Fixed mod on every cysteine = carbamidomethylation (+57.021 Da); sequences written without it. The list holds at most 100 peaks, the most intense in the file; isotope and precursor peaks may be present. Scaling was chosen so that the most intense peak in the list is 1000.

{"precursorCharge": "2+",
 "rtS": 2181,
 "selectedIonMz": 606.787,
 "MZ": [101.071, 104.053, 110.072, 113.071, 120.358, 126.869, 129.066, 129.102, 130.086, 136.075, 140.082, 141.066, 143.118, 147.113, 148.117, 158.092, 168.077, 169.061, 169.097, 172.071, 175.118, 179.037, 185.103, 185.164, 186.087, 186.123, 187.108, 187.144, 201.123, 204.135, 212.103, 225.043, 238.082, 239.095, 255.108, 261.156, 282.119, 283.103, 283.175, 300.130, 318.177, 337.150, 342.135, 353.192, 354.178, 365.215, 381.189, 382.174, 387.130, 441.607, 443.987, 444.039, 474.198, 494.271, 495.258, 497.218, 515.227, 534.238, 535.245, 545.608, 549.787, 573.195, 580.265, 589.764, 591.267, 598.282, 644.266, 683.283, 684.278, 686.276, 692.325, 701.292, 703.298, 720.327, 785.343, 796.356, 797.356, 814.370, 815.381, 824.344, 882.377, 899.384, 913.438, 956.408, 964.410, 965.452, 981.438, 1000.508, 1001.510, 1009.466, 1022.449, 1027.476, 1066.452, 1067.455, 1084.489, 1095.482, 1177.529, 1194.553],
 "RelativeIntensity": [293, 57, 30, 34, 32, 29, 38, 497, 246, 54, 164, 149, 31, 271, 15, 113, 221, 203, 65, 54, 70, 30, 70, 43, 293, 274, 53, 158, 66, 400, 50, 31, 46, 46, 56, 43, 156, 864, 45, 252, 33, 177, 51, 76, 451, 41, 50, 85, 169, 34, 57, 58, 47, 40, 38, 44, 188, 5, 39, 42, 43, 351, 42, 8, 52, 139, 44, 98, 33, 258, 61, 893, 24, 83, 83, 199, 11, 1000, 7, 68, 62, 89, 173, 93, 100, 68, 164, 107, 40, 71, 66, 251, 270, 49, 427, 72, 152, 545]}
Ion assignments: 147.11 = y1; 204.14 = y2; 644.27 = y6; 701.29 = y7; 814.37 = y8; 913.44 = y9; 1027.48 = y10; 1084.49 = y11; 186.09 = b2; 300.13 = b3; 720.33 = b7; 1066.45 = b11; 129.10 = y1-H2O; 130.09 = y1-NH3; 186.12 = y2-H2O; 187.11 = y2-NH3; 683.28 = y7-H2O; 796.36 = y8-H2O; 1009.47 = y10-H2O; 534.24 = y11-NH3++; 168.08 = b2-H2O; 169.06 = b2-NH3; 282.12 = b3-H2O; 283.10 = b3-NH3; 381.19 = b4-H2O; 382.17 = b4-NH3; 494.27 = b5-H2O; 495.26 = b5-NH3; 703.30 = b7-NH3; 101.07 = a1; 158.09 = a2; 598.28 = parent-NH3++; 172.07 = internal-GN; 104.05 = imm(M); 148.12 = y1 iso1; 797.36 = y8-H2O iso1; 1067.46 = b11 iso1
Rank 1: QGNVLGEMGTGK with a sodium ion in place of a proton (+21.982 Da); the site is not settled, probability 0.90
Source protein: Putative peptidase (ygeY, A0A0B7GUD4); Location: 61-72

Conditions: Recorded for this sample: material: cell pellet. The digest was prepared with trypsin. The mass spectrometer used for acquisition was Q Exactive.